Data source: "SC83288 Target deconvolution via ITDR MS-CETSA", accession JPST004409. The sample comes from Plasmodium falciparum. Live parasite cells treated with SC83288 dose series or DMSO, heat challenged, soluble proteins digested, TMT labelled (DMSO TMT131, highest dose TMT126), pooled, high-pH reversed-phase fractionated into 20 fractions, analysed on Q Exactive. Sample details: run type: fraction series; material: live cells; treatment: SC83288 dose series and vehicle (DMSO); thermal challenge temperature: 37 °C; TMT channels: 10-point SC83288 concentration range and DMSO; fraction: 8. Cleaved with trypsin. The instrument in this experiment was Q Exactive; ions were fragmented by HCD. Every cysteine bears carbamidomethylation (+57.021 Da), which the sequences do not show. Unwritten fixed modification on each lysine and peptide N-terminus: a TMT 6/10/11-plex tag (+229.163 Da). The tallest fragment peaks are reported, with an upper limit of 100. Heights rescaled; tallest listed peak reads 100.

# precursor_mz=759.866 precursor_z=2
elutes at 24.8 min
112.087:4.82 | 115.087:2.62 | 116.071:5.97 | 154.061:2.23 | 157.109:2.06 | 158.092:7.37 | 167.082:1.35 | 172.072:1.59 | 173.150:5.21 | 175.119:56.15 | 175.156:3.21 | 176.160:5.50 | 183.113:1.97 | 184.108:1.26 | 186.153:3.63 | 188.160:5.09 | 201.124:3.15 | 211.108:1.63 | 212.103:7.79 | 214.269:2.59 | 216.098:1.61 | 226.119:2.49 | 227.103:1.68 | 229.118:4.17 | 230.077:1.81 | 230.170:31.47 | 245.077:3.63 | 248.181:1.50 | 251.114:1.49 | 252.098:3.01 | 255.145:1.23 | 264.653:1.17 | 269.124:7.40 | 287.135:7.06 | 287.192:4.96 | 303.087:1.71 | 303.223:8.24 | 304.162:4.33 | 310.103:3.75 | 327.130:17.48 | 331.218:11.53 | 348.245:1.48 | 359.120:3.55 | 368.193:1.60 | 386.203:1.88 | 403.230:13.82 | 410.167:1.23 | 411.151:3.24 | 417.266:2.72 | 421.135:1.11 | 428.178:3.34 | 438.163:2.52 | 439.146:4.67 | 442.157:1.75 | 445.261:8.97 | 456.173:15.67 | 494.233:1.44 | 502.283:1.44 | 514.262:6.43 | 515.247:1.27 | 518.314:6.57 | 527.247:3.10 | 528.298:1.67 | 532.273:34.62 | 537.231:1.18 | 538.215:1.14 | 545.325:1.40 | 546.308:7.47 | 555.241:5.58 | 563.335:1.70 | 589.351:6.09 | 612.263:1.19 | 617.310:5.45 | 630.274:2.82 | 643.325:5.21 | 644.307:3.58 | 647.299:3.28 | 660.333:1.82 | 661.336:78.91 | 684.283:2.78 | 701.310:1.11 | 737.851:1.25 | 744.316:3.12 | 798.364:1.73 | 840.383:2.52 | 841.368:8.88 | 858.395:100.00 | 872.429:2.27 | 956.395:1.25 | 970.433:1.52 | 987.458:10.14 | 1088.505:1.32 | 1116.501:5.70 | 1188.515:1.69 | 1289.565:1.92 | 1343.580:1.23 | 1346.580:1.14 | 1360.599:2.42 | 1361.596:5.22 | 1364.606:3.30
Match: TNTDPNDEVER
Estimated confidence: 99%
PTMs: only the fixed ones
Calculated monoisotopic mass: 1517.7161 Da
Explained intensity: 80%
Backbone bonds with an ion: 9 of 10
Species: Plasmodium falciparum
Termini: one end was not made by the enzyme
Stretches of unproven order: P5-N6
Matched peaks: 858.395: y7; 661.336: b4; 175.119: y1; 532.273: y4; 230.170: cleaved tag; 327.130: DPN internal; 456.173: PNDE internal; 403.230: y3; 331.218: b1; 987.458: b7; 445.261: b2; 841.368: y7-NH3; 303.223: a1; 212.103: PN internal; 546.308: b3; 158.092: y1-NH3; 287.135: y2-NH3; 518.314: a3; 514.262: y4-H2O; 1116.501: b8; 555.241: PNDEV internal; 643.325: b4-H2O; 112.087: R-NH3 immonium; 304.162: y2; 229.118: EV internal; 245.077: DE internal; 644.307: b4-NH3; 359.120: NDE internal; 428.178: NTDP internal; 647.299: y5; 201.124: EV-CO internal; 744.316: y6-NH3; 630.274: y5-NH3; 684.283: PNDEVE internal; 417.266: a2; 840.383: y7-H2O; 872.429: b6; 157.109: y1-H2O; 386.203: y3-NH3; 230.077: ND internal; 442.157: DPND internal; 1188.515: y10; 528.298: b3-H2O; 211.108: EV-H2O internal; 216.098: NT internal; 970.433: b7-NH3; 1088.505: a8; 515.247: y4-NH3; 184.108: PN-CO internal; 956.395: y8-NH3